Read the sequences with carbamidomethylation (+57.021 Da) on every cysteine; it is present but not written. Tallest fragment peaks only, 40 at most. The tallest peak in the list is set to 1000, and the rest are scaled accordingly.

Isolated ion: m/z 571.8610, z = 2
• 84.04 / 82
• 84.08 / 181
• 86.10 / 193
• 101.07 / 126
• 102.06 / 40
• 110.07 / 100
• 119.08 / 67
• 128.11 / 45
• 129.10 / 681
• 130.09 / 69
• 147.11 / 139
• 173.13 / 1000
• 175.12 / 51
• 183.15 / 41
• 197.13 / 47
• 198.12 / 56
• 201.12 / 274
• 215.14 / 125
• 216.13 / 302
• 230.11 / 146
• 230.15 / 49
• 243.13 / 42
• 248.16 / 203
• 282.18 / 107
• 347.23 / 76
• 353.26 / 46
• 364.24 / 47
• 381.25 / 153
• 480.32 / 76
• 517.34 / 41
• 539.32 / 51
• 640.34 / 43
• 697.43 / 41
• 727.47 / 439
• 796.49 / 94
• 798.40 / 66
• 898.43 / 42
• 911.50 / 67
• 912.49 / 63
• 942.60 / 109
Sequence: SLSKPIAVVTK
Match confidence: near certain, 99%
Elemental formula: C52H95N13O15
Theoretical neutral mass: 1141.7071 Da
Mass error: +0.3 ppm
Matched intensity: 77%
Species: Gibberella zeae
Identified fragments: 147.11 [y1] | 248.16 [y2] | 347.23 [y3] | 517.34 [y5] | 727.47 [y7] | 364.24 [y7^2+] | 942.60 [y9] | 201.12 [b2] | 697.43 [b7] | 796.49 [b8] | 129.10 [y1-H2O] | 130.09 [y1-NH3] | 230.15 [y2-H2O] | 173.13 [a2] | 198.12 [internal SK-H2O] | 216.13 [internal SK] | 282.18 [internal PIA] | 381.25 [internal PIAV] | 480.32 [internal PIAVV] | 84.08 [imm K-NH3] | 86.10 [imm L/I]

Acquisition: The sample was obtained from Fusarium graminearum. Sample details: extract: stress granule-enriched fraction. Proteins were subjected to digestion with trypsin. Spectra were acquired on Q Exactive.